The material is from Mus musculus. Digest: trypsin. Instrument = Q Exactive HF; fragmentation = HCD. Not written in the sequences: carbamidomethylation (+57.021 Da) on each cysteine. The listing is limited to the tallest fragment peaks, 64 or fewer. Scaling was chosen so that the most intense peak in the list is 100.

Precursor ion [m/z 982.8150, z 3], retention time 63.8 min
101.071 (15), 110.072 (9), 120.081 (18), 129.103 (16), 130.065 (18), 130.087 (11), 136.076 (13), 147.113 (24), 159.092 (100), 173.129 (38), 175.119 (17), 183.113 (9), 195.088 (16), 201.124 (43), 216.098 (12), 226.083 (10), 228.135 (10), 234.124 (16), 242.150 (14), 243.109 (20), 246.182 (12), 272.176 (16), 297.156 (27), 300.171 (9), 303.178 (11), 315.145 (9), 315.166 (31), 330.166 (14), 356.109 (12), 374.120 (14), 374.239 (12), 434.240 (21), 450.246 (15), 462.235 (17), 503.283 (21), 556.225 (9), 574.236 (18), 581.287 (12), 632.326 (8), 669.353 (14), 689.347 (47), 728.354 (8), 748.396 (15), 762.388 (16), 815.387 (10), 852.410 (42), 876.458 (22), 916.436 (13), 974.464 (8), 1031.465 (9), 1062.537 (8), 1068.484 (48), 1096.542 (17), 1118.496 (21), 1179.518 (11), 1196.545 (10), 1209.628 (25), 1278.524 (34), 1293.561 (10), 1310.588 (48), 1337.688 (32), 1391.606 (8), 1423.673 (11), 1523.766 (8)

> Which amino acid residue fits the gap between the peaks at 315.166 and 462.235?
Between the peaks lies a gap of 147.069, matching phenylalanine (F), for which the residue mass is 147.068.

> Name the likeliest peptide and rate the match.
VTNFPEAHSIIQWINQSEYGEEQVK
Match confidence: 0.99

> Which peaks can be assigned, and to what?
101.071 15 Q immonium
110.072 9 H immonium
120.081 18 F immonium
129.103 16 y1-18
130.065 18 none
130.087 11 y1-17
136.076 13 Y immonium
147.113 24 y1
159.092 100 W immonium
173.129 38 a2
175.119 17 none
183.113 9 b2-18
195.088 16 none
201.124 43 b2
216.098 12 internal TN
226.083 10 none
228.135 10 internal IN
234.124 16 none
242.150 14 internal IQ
243.109 20 internal NQ
246.182 12 y2
272.176 16 internal WI-28
297.156 27 b3-18
300.171 9 internal WI
303.178 11 none
315.145 9 internal QW
315.166 31 b3
330.166 14 none
356.109 12 none
374.120 14 none
374.239 12 y3
434.240 21 a4
450.246 15 none
462.235 17 b4
503.283 21 y4
556.225 9 none
574.236 18 none
581.287 12 none
632.326 8 y5
669.353 14 b12^2
689.347 47 y6
728.354 8 none
748.396 15 none
762.388 16 b13^2
815.387 10 none
852.410 42 y7
876.458 22 none
916.436 13 none
974.464 8 none
1031.465 9 none
1062.537 8 none
1068.484 48 y9
1096.542 17 b10
1118.496 21 none
1179.518 11 y10-17
1196.545 10 y10
1209.628 25 b11
1278.524 34 none
1293.561 10 y11-17
1310.588 48 y11
1337.688 32 b12
1391.606 8 none
1423.673 11 y12
1523.766 8 b13

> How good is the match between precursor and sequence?
From the calculated m/z, 982.8138, an error of +1.2 ppm follows.

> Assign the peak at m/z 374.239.
The annotation at m/z 374.239 is y3, which stands for the last 3 residues (QVK), charge 1+.